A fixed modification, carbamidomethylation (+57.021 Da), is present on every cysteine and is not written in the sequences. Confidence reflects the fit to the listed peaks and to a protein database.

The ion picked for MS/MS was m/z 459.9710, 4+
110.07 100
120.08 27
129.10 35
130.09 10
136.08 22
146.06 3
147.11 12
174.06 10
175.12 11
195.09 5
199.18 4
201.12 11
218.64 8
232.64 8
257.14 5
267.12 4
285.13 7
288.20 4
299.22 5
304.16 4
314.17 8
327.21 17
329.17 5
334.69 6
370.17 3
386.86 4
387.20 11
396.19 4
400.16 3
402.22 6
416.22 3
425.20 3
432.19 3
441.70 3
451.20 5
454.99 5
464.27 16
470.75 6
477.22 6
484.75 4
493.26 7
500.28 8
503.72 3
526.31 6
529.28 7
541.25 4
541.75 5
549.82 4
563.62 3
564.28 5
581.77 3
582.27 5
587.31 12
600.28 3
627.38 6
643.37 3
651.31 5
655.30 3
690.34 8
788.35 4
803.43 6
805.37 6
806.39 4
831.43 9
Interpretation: RVAHFGYHW(+31.99)SLM(+15.99)ER
Confidence: 90%
Modifications: dioxidation on W9 and oxidation on M12 | Mass error: +1.3 ppm | Backbone bonds with an ion: 10 of 13 | Source protein: NADH dehydrogenase [ubiquinone] 1 alpha subcomplex subunit 1 (NDUFA1, O15239) | Species: Homo sapiens | Measured neutral mass: 1835.855 Da | Residues the ladder does not order: R1-A3, F5-G6
Peak annotations:
110.07 100 immonium H
120.08 27 b2-17(2+)
129.10 35 unknown
130.09 10 unknown
136.08 22 immonium Y
146.06 3 unknown
147.11 12 unknown
174.06 10 unknown
175.12 11 y1
195.09 5 unknown
199.18 4 unknown
201.12 11 int(SL)
218.64 8 unknown
232.64 8 b4(2+)
257.14 5 int(HF-28)
267.12 4 unknown
285.13 7 int(HF)
288.20 4 unknown
299.22 5 a3
304.16 4 y2
314.17 8 unknown
327.21 17 b3
329.17 5 unknown
334.69 6 b6(2+)
370.17 3 unknown
386.86 4 unknown
387.20 11 y3-64
396.19 4 b9(3+)
400.16 3 unknown
402.22 6 unknown
416.22 3 b7(2+)
425.20 3 b10(3+)
432.19 3 unknown
441.70 3 unknown
451.20 5 y3
454.99 5 unknown
464.27 16 b4
470.75 6 unknown
477.22 6 unknown
484.75 4 b8(2+)
493.26 7 unknown
500.28 8 y4-64
503.72 3 y7(2+)
526.31 6 unknown
529.28 7 unknown
541.25 4 unknown
541.75 5 unknown
549.82 4 unknown
563.62 3 unknown
564.28 5 y4
581.77 3 unknown
582.27 5 unknown
587.31 12 y5-64
600.28 3 unknown
627.38 6 unknown
643.37 3 unknown
651.31 5 unknown
655.30 3 unknown
690.34 8 unknown
788.35 4 unknown
803.43 6 a7
805.37 6 unknown
806.39 4 unknown
831.43 9 b7

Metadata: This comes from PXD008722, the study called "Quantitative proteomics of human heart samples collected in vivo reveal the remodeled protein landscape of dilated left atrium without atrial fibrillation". The sample is from Homo sapiens. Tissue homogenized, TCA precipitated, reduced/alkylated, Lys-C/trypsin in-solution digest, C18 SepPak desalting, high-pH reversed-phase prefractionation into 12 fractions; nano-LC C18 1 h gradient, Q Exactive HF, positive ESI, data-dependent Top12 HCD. Conditions of this sample: material: right atrium biopsy; clinical group: mitral valve regurgitation; fraction: 6. Protease for the digest: trypsin. Note that fragmentation was by HCD.